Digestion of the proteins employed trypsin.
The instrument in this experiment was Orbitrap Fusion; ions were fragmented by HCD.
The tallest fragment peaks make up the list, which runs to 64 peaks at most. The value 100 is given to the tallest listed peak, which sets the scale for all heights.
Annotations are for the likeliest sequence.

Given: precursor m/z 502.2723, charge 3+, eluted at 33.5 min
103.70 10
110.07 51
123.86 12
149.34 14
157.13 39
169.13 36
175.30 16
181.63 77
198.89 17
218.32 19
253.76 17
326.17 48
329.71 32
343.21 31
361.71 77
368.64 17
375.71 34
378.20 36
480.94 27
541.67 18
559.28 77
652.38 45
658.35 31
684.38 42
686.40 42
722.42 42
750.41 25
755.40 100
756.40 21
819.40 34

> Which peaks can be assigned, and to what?
  110.07 H immonium
  326.17 b5++
  343.21 y3
  375.71 b6++
  378.20 y7++
  480.94 precursor-CH4SO+++
  559.28 y5
  652.38 y12-CH4SO++
  658.35 y6
  684.38 y12++
  750.41 b6
  755.40 y7

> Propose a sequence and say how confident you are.
HLRPM[Oxidation]VPVSEAPR, very high, 99%

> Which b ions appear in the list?
b5 and b6.

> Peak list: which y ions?
y3, y5, y6, y7 and y12.

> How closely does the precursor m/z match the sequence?
theoretical_mz=502.2733; error=-2.0 ppm.